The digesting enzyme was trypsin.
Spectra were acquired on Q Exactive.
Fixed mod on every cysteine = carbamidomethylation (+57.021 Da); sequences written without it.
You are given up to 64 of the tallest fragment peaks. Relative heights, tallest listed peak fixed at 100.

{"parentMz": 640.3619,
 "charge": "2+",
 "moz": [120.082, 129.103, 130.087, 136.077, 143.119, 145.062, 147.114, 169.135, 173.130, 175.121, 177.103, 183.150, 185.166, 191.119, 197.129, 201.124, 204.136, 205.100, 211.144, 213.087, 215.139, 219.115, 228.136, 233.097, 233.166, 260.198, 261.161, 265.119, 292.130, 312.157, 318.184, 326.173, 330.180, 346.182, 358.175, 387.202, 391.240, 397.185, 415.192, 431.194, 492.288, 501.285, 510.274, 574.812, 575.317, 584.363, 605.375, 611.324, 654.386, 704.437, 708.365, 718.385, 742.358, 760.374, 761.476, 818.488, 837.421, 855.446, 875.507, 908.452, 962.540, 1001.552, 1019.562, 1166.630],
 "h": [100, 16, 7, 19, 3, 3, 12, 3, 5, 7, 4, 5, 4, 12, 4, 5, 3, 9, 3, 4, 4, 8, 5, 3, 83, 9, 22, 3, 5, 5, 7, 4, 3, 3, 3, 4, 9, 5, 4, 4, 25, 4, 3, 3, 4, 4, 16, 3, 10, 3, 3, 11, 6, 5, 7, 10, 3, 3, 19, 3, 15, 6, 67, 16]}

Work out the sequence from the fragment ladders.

The neutral mass is 1278.709 Da for the 2+ precursor at m/z 640.3619.

y ladder, starting at 19.018 for water plus a proton, read from the C-terminus:
y1 147.114: +128.096 = K
y2 260.198: +113.084 = L/I
y3 391.240: +131.042 = M
y4 492.288: +101.048 = T
y5 605.375: +113.087 = L/I
y6 704.437: +99.062 = V
y 818.488: +114.051 = maybe N, or G + G
y 875.507: +57.019 = G
y 962.540: +87.033 = S
y 1019.562: +57.022 = G
y 1166.630: +147.068 = F
Gap between the last y ion and the whole peptide (MH+): 113.09 = L/I

b ions, from the N-terminus, starting at a proton (1.007):
b2 261.161: +260.154 = a gap that could be F + L/I
b3 318.184: +57.023 = G

These singly charged ions give only part of the sequence: LFGSG[114.051]VLTMLK. Any L could be I.

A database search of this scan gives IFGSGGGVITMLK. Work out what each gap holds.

114.051 Da is GG, whose residues add up to 114.043.
Total: 1278.701 Da calculated, 1278.709 Da from the precursor.

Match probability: 99%
Assignments: 120.082 is immonium F; 233.166 is a2; 1019.562 is y11; 492.288 is y4; 261.161 is b2; 875.507 is y9; 129.103 is y1-H2O; 1166.630 is y12; 605.375 is y5; 962.540 is y10; 147.114 is y1; 818.488 is y8; 260.198 is y2; 391.240 is y3; 205.100 is internal-FG; 318.184 is b3; 130.087 is y1-NH3; 1001.552 is y11-H2O; 292.130 is internal-FGS; 387.202 is b4-H2O; 501.285 is y11-H2O^2; 177.103 is internal-FG-CO; 197.129 is internal-IT-H2O; 215.139 is internal-IT; 575.317 is y12-H2O^2 13C; 145.062 is internal-GS; 346.182 is internal-ITM; 574.812 is y12-H2O^2; 704.437 is y6; 233.097 is internal-TM